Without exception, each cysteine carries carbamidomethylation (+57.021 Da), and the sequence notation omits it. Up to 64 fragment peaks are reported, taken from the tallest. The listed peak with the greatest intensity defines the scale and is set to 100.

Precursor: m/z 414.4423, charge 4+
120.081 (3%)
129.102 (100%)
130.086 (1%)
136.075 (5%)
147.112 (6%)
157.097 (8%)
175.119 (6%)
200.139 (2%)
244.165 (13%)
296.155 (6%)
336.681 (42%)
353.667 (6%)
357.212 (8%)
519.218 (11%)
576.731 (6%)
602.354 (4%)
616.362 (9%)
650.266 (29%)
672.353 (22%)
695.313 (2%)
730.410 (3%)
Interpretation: GVAKFDSEDDMERR (0.99)
Theoretical neutral mass: 1653.7417 Da; Bonds covered: 7 of 13; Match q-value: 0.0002; Order not fixed by the main ion series: G1-V2, A3-K4, S7-D9, M11-R13
Peak labels: a2 (129.102); y10(2+) (650.266); y8(2+) (519.218); b2 (157.097); y5(2+) (353.667); y9(2+) (576.731); y4(2+) (296.155); y1 (175.119); immonium F (120.081); a3 (200.139)

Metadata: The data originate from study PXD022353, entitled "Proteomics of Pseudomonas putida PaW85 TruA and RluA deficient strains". Material from Pseudomonas putida KT2440 was analysed. Conditions of this sample: strain: PaW85 (KT2440 isogenic); material: whole cells; genotype: truA deletion; medium: M9 glucose + casamino acids; time: mid-log phase. Proteolysis was carried out with trypsin. For these measurements the instrument was LTQ Orbitrap XL.